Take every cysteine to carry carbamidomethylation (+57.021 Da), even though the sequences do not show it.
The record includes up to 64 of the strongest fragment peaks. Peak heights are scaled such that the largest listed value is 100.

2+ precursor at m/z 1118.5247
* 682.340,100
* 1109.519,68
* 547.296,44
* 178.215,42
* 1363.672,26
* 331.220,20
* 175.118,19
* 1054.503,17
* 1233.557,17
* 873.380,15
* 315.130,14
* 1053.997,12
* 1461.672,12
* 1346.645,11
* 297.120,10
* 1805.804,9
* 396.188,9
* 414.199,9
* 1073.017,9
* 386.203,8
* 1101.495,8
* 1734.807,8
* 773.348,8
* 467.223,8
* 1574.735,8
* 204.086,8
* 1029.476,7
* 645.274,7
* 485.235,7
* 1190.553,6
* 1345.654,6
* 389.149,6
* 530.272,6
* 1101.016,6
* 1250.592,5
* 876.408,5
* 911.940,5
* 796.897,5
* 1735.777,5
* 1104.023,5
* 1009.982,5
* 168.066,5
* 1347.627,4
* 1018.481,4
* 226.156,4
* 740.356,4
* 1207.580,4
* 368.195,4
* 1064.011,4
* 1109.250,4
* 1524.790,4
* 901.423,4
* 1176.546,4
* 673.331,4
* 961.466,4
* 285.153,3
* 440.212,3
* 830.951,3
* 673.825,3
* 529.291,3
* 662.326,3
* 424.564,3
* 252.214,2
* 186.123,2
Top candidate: EANVACLDLGFQQGADSERR
Posterior probability: 99%
Modifications: only the fixed ones
Calculated monoisotopic mass: 2235.0338 Da
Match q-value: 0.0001
From protein: Complement factor I (EGK_16010, G7MTM3)
Protein positions: 149-168
Protein's organism: Macaca mulatta
Observed mass: 2235.035 Da
Annotation:
ion	m/z
y(1)	175.118
y(2)	331.220
y(4)	547.296
y(5)	662.326
y(11)	1250.592
y(12)	1363.672
y(12)++	682.340
y(15)++	876.408
y(16)++	911.940
y(17)++	961.466
y(18)++	1018.481
y(19)++	1053.997
b(3)	315.130
b(4)	414.199
b(5)	485.235
b(6)	645.274
b(8)	873.380
b(11)	1190.553
b(15)	1574.735
y(4)-H2O	529.291
y(4)-NH3	530.272
y(7)-NH3	773.348
y(8)-NH3	901.423
y(9)-NH3	1029.476
y(10)-NH3	1176.546
y(11)-NH3	1233.557
y(12)-H2O	1345.654
y(12)-NH3	1346.645
y(12)-H2O++	673.331
y(12)-NH3++	673.825
y(13)-NH3	1461.672
y(15)-NH3	1734.807
y(16)-NH3	1805.804
y(18)-NH3++	1009.982
b(3)-H2O	297.120
b(4)-H2O	396.188
b(5)-H2O	467.223
a(4)	386.203
p-H2O++	1109.519
internal ANV	285.153
internal CLD	389.149
y(19)++ isotope	1054.503

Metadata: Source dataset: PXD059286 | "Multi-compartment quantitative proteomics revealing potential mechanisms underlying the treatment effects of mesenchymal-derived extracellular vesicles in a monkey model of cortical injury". Species sampled: Macaca mulatta. Sample details: material: depleted plasma; health: cortical injury of primary motor cortex; time: 14 days after injury (before second infusion). Enzymatic digestion was performed using trypsin. Note that the data were acquired on Orbitrap Fusion Lumos with HCD fragmentation.